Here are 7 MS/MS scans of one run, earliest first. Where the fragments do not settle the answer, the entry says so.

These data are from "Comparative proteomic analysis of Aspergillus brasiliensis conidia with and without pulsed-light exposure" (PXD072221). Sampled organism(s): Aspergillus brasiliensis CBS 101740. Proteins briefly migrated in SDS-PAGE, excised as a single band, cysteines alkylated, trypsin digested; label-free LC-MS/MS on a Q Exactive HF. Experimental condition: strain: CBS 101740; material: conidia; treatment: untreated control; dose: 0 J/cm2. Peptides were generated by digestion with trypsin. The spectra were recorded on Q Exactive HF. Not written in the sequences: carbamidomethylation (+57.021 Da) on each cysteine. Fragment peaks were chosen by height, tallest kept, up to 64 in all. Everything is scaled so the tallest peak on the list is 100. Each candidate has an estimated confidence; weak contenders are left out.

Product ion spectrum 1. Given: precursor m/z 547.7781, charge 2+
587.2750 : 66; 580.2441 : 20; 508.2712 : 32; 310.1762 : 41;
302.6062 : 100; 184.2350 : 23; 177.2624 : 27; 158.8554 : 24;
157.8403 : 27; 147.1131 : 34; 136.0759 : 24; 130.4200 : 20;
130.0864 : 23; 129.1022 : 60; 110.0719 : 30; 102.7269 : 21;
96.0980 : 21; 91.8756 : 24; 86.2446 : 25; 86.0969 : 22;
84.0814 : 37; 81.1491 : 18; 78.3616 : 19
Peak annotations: 147.11 (y1), 310.18 (y2), 508.27 (y4), 587.28 (b5), 129.10 (y1-H2O), 130.09 (y1-NH3), 84.08 (immonium K-NH3), 86.10 (immonium L/I), 136.08 (immonium Y)
Putative peptide: IDRSDPTYK
Estimated confidence: likely

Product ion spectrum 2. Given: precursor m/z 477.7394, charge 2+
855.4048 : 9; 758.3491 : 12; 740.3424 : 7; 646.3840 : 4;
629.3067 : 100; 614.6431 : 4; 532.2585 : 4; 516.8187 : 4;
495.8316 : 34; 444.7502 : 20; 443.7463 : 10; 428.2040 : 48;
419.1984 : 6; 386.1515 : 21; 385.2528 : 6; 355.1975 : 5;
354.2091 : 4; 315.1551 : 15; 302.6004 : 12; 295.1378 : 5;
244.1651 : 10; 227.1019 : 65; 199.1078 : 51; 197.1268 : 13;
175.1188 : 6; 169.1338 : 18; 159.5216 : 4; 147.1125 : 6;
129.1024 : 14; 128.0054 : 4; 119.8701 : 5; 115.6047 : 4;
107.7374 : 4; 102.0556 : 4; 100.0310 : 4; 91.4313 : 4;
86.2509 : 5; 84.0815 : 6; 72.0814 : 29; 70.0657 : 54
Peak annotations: none
Putative peptide: no peptide assigned

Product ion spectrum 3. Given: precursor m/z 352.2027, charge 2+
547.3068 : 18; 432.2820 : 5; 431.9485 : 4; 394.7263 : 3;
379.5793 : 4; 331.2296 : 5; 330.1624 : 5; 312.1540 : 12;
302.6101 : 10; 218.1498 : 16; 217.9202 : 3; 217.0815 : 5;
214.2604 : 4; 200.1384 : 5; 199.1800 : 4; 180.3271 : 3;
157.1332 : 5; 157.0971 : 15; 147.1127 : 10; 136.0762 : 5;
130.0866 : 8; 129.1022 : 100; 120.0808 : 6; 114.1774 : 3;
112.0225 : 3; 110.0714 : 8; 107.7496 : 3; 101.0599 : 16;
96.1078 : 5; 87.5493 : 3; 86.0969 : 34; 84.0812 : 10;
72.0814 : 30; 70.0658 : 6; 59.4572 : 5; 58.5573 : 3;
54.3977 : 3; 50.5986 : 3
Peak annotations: 147.11 (y1), 218.15 (y2), 331.23 (y3), 432.28 (y4), 547.31 (y5), 157.10 (b2), 130.09 (y1-NH3), 200.14 (y2-H2O), 129.10 (a2), 217.08 (internal-DT), 72.08 (immonium V), 84.08 (immonium K-NH3), 86.10 (immonium L/I)
Putative peptide: GVDTLAK
Estimated confidence: very likely
Formula: C30H54N8O11
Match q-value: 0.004
Protein: Heat shock protein 60 (ASPBRDRAFT_47855, A0A1L9U6L5)

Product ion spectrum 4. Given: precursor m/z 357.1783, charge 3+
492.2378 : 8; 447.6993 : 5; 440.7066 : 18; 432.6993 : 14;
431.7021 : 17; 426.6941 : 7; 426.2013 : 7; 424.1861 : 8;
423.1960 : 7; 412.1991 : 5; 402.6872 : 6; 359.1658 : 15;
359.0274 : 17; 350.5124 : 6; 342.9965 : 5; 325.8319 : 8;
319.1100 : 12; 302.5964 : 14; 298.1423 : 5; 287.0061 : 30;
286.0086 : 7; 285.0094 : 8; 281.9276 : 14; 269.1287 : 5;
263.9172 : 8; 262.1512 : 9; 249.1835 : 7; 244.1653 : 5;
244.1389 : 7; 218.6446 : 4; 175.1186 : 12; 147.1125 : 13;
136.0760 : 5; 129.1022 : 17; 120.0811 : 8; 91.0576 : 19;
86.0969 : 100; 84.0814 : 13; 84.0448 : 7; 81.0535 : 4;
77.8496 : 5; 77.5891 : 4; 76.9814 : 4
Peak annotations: 147.11 (y1), 129.10 (b2 2+), 84.04 (immonium E-H2O), 84.08 (immonium K-NH3)
Putative peptide: KKMEMQM[Oxidation]K
Estimated confidence: long shot
Competing matches: KKMEM[Oxidation]QMK (long shot); KKM[Oxidation]EMQMK (long shot)

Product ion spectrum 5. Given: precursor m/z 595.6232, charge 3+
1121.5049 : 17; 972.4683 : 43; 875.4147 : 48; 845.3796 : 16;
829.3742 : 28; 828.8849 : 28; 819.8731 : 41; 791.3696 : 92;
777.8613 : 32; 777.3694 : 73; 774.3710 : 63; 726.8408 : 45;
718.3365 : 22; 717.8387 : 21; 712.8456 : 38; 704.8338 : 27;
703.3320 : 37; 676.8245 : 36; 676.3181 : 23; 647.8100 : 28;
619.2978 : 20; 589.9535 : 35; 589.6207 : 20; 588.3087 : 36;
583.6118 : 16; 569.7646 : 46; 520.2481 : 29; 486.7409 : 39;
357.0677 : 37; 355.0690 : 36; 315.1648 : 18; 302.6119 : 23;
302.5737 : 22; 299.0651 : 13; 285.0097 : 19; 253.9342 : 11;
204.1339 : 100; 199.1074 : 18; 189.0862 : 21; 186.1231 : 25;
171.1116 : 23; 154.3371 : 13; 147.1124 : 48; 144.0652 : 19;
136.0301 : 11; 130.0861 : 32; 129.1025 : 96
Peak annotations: none
Putative peptide: unidentified

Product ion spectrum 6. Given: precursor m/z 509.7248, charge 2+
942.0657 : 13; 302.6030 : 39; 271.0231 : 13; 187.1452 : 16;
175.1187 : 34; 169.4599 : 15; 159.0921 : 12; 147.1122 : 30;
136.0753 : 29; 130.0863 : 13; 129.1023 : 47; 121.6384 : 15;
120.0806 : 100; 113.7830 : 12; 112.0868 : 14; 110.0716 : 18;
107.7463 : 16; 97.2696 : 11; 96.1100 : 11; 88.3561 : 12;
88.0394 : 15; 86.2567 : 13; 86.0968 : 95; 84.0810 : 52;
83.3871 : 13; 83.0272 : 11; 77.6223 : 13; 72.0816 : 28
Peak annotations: none
Putative peptide: no reliable match

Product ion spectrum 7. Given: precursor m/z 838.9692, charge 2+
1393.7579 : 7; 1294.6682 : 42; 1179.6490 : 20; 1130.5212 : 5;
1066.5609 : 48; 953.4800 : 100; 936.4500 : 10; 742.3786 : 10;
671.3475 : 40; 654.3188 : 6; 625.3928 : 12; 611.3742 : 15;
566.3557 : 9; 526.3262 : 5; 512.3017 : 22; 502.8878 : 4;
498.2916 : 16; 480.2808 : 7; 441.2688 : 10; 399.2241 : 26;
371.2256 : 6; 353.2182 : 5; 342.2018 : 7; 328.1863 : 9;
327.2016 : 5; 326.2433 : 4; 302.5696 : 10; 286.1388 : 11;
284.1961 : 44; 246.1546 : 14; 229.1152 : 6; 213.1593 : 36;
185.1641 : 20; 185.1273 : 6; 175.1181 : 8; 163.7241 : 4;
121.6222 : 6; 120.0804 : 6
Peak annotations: 175.12 (y1), 1066.56 (y9), 284.20 (b3), 611.37 (b6)
Putative peptide: LGILVDEVSHTLQPR
Estimated confidence: long shot